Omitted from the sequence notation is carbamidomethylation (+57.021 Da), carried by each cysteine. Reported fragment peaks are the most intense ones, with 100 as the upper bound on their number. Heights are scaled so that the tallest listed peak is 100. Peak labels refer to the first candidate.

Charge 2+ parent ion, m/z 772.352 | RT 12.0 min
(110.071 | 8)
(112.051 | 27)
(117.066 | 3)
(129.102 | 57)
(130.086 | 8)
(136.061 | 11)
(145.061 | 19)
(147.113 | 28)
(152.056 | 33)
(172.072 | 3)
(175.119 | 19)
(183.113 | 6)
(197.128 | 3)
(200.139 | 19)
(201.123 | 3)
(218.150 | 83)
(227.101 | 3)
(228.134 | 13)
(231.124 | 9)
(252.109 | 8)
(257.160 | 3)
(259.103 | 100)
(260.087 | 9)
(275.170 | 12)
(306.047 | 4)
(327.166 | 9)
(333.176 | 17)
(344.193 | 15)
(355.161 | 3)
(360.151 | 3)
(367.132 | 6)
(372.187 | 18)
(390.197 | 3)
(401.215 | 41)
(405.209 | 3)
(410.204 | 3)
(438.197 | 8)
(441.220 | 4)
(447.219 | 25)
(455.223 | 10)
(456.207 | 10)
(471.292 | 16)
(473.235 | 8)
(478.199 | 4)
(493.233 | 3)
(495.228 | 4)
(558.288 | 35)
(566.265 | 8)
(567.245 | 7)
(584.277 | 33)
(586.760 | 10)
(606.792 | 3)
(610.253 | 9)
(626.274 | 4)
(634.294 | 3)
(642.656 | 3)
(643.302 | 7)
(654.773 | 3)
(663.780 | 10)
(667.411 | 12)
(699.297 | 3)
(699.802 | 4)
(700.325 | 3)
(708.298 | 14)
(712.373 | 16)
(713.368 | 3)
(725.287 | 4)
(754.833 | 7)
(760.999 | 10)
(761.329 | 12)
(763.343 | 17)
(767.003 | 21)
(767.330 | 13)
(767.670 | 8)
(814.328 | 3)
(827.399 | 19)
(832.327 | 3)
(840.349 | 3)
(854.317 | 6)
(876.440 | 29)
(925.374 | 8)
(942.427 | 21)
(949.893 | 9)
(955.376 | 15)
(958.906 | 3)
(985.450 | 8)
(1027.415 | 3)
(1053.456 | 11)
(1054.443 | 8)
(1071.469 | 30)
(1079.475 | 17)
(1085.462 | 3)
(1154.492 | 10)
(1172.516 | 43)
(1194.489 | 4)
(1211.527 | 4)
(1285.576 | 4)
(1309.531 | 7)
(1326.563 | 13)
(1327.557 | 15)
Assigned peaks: y1 147.11, y2 218.15, y3 333.18, y4 447.22, y5 584.28, y6 712.37, y7 827.40, y8 942.43, y9 1071.47, y10 1172.52, y10^2+ 586.76, y11^2+ 643.30, y12^2+ 700.33, b2 145.06, b3 259.10, b4 372.19, b5 473.24, b8 832.33, b11 1211.53, b12 1326.56, b12^2+ 663.78, b13^2+ 699.30, y1-H2O 129.10, y1-NH3 130.09, y2-H2O 200.14, y2-NH3 201.12, y5-NH3 567.25, y9-H2O 1053.46, y9-NH3 1054.44, y11-H2O^2+ 634.29, b4-NH3 355.16, b5-H2O 455.22, b5-NH3 456.21, b10-H2O 1079.48, b12-NH3 1309.53, b12-H2O^2+ 654.77, a2 117.07, a4 344.19, prec-H2O^2+ 763.34, internal GN 172.07, internal NL 228.13, internal HN 252.11, internal DKHN 495.23, H immonium 110.07, b13^2+ iso1 699.80, b12 iso1 1327.56
Sequence: SGNLTEDDKHNN[Deamidated]AK [99%]
Molecular formula: C61H98N20O27 | Matched intensity: 60% | Protein match: Plastin-3 (PLS3, P13797) | Taxon: Homo sapiens

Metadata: The origin of the sample is Homo sapiens. The sample: run type: fraction series; strain: HCCLM3; material: cells; health: hepatocellular carcinoma; method: Q Exactive, data-dependent LC-MS/MS. The spectra were recorded with HCD fragmentation.